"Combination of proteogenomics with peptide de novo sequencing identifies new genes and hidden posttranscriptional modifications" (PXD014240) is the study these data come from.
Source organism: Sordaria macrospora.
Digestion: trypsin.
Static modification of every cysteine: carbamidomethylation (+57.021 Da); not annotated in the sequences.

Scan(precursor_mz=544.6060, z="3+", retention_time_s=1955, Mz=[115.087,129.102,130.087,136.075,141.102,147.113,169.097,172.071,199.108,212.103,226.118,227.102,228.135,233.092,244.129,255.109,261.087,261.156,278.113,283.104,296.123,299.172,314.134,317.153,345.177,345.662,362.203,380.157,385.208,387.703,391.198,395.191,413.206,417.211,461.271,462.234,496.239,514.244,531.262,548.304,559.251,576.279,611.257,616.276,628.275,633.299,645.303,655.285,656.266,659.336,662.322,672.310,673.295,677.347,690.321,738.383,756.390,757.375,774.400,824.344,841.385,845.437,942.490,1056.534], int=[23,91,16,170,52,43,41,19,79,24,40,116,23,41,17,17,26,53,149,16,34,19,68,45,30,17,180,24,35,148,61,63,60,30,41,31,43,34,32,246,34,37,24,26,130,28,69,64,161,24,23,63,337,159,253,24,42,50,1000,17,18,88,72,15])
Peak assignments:
ion	m/z
y1	147.113
y2	261.156
y3	362.203
y4	461.271
y5	548.304
y6	677.347
y7	774.400
y7++	387.703
y8	845.437
y9	942.490
y11	1056.534
b2	278.113
b3	391.198
b4	462.234
b5	576.279
b6	633.299
b7	690.321
y1-H2O	129.102
y1-NH3	130.087
y2-NH3	244.129
y3-NH3	345.177
y6-H2O	659.336
y7-H2O	756.390
y7-NH3	757.375
b2-NH3	261.087
b5-NH3	559.251
b6-NH3	616.276
b7-H2O	672.310
b7-NH3	673.295
b9-NH3	841.385
a7	662.322
PA-CO internal	141.102
PA internal	169.097
NG internal	172.071
PE-CO internal	199.108
GGP internal	212.103
GPA internal	226.118
PE internal	227.102
NL internal	228.135
PES-H2O internal	296.123
NLA internal	299.172
PES internal	314.134
PAPE internal	395.191
PESV internal	413.206
imm(Y)	136.075
Likeliest peptide: YNLANGGPAPESVTNK
P(correct): 99%
Calculated mass: 1630.7951 Da
Mass error: +0.7 ppm
Share of listed intensity explained: 83%
Species: Sordaria macrospora
Precursor neutral mass: 1630.796 Da
Residues whose order the peaks leave open: Y1-N2